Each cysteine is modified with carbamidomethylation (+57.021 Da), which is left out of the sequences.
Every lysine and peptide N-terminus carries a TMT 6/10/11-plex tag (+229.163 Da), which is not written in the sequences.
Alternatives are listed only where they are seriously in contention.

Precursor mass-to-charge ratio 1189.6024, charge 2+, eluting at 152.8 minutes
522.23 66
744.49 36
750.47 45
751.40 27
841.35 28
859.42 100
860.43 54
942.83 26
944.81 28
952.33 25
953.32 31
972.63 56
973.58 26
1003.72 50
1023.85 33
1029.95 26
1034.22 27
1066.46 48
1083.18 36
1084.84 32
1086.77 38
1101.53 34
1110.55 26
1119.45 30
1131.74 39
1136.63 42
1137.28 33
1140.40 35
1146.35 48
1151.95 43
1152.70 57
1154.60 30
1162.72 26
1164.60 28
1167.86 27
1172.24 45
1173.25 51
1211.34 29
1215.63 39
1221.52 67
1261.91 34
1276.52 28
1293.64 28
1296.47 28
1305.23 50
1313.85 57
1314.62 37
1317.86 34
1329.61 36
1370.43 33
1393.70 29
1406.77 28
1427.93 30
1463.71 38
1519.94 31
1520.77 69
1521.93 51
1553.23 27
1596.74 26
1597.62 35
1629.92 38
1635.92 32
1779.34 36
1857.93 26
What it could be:
- GQTVEDLLEVLSDIDEMSR: very high, 99%
PTMs: only the fixed ones
Monoisotopic mass: 2377.1886 Da
Explained intensity: 25%
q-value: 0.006
Protein's organism: Homo sapiens
Order not fixed by the main ion series: G1-E5, S12-D13, I14-D15, E16-R19
Matched peaks:
522.23 → y4
744.49 → b5
750.47 → y6
751.40 → y6 isotope
859.42 → b6
860.43 → b6 isotope
952.33 → y8
972.63 → b7
973.58 → b7 isotope
1164.60 → y10
1293.64 → y11
1313.85 → b10
1406.77 → y12
1519.94 → y13

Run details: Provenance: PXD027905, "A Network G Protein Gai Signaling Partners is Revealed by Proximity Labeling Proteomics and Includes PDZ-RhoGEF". The biological source of the sample is Homo sapiens. Proteins were subjected to digestion with trypsin. Fragmentation was carried out by CID, with Orbitrap Fusion as the instrument. Fragment masses are of low resolution, good to about 0.5 m/z.